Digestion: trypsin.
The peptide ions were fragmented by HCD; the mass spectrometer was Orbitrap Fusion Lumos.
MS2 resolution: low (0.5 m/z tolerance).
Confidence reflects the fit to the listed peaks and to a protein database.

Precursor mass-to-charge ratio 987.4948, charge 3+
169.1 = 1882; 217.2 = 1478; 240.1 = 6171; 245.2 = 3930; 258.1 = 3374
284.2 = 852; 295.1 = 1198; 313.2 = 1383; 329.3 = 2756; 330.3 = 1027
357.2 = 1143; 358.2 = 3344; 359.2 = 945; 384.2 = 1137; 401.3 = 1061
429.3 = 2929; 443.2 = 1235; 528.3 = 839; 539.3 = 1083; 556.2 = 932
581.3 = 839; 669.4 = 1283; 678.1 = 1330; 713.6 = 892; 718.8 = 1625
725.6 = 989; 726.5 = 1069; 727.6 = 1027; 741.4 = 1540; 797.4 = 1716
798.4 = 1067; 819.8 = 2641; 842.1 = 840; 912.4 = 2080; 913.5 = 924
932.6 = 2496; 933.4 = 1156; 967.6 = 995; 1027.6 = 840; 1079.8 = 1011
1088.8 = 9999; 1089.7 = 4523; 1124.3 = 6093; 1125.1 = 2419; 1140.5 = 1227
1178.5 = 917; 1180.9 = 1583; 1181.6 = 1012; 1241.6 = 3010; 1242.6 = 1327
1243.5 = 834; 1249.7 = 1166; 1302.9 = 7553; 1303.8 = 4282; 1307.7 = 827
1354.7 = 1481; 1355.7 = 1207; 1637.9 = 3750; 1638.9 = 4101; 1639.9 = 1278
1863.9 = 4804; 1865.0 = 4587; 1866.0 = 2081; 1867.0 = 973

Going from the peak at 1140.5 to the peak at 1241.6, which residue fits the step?
The step is 101.1; threonine (T) has residue mass 101.0 and matches it.

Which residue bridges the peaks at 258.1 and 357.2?
That is a gap of 99.1, so it matches valine (V) (residue mass 99.1).

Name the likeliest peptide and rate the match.
VSAVPFIAPSQPEPWITLDDSERDKY 0.99

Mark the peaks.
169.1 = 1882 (b2-H2O); 217.2 = 1478 (?); 240.1 = 6171 (b3-H2O); 245.2 = 3930 (?); 258.1 = 3374 (b3)
284.2 = 852 (?); 295.1 = 1198 (?); 313.2 = 1383 (?); 329.3 = 2756 (a4); 330.3 = 1027 (?)
357.2 = 1143 (b4); 358.2 = 3344 (?); 359.2 = 945 (?); 384.2 = 1137 (?); 401.3 = 1061 (?)
429.3 = 2929 (?); 443.2 = 1235 (?); 528.3 = 839 (?); 539.3 = 1083 (?); 556.2 = 932 (?)
581.3 = 839 (y4); 669.4 = 1283 (?); 678.1 = 1330 (y11++); 713.6 = 892 (?); 718.8 = 1625 (?)
725.6 = 989 (?); 726.5 = 1069 (?); 727.6 = 1027 (?); 741.4 = 1540 (?); 797.4 = 1716 (y6)
798.4 = 1067 (y6 M+1); 819.8 = 2641 (y13++); 842.1 = 840 (?); 912.4 = 2080 (y7); 913.5 = 924 (y7 M+1)
932.6 = 2496 (y15++); 933.4 = 1156 (?); 967.6 = 995 (b18++); 1027.6 = 840 (y8); 1079.8 = 1011 (?)
1088.8 = 9999 (y18++); 1089.7 = 4523 (?); 1124.3 = 6093 (y19++); 1125.1 = 2419 (?); 1140.5 = 1227 (y9)
1178.5 = 917 (?); 1180.9 = 1583 (y20++); 1181.6 = 1012 (?); 1241.6 = 3010 (y10); 1242.6 = 1327 (y10 M+1)
1243.5 = 834 (?); 1249.7 = 1166 (?); 1302.9 = 7553 (y22++); 1303.8 = 4282 (?); 1307.7 = 827 (?)
1354.7 = 1481 (y11); 1355.7 = 1207 (y11 M+1); 1637.9 = 3750 (y13); 1638.9 = 4101 (y13 M+1); 1639.9 = 1278 (?)
1863.9 = 4804 (y15); 1865.0 = 4587 (y15 M+1); 1866.0 = 2081 (?); 1867.0 = 973 (?)

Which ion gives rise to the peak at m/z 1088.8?
That's y18++ at m/z 1088.8, in other words the last 18 residues (PSQPEPWITLDDSERDKY), charge 2+.